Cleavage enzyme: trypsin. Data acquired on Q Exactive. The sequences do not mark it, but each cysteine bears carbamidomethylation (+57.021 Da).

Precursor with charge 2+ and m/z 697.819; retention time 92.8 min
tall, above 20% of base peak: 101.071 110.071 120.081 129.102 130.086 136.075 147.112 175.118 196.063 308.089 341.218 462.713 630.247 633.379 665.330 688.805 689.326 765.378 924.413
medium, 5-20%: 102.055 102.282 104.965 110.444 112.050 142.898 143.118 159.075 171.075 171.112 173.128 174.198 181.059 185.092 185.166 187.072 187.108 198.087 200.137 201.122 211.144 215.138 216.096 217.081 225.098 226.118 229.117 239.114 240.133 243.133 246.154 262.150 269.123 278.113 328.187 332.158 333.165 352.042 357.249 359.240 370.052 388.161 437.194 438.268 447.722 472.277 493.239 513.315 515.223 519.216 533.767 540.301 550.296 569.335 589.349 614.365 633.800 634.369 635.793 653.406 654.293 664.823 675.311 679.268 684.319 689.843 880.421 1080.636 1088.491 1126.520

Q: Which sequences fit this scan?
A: {"ERNDDYNEIAR": "almost certain"}

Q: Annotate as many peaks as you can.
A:
102.055: a1
136.075: imm(Y)
175.118: y1
246.154: y2
269.123: b2-NH3
359.240: y3
388.161: b6-H2O 2+
515.223: b4
630.247: b5
688.805: prec-H2O 2+
765.378: y6
880.421: y7

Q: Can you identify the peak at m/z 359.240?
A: m/z 359.240 is due to y3, that is, the last 3 residues (IAR), charge 1+.

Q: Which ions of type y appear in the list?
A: y1, y2, y3, y6 and y7.

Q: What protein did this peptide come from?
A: Synaptojanin-1 (synj1, A0A8M2B1N6), residues 704 to 714.

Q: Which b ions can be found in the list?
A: b4 and b5.